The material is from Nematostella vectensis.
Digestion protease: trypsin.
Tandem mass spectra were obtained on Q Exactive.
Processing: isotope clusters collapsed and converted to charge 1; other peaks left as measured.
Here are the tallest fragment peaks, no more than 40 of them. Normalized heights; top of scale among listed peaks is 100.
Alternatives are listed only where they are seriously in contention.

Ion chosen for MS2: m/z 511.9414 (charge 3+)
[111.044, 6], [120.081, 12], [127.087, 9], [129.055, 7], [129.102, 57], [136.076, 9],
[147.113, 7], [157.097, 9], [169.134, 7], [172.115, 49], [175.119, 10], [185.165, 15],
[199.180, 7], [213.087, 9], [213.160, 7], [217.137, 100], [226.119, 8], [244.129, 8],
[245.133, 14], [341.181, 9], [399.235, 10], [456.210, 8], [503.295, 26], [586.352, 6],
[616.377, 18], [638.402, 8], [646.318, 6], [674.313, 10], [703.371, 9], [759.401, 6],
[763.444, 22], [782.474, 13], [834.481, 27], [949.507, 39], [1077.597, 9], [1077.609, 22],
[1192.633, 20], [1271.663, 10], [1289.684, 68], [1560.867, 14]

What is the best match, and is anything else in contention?
MIPDKDAFINTLR, probability 99%

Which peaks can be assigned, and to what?
* 175.119 = y1 +R
* 503.295 = y4 +NTL
* 616.377 = y5 +I
* 763.444 = y6 +F
* 834.481 = y7 +A
* 949.507 = y8 +D
* 1077.609 = y9 +K
* 1192.633 = y10 +D
* 1289.684 = y11 +P
* 245.133 = b2 +MI
* 1271.663 = y11-H2O
* 217.137 = a2
* 213.087 = PD internal
* 244.129 = DK internal
* 341.181 = PDK internal
* 456.210 = PDKD internal
* 674.313 = PDKDAF internal
* 120.081 = F immonium

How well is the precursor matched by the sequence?
From the calculated m/z, 511.9413, an error of +0.2 ppm follows.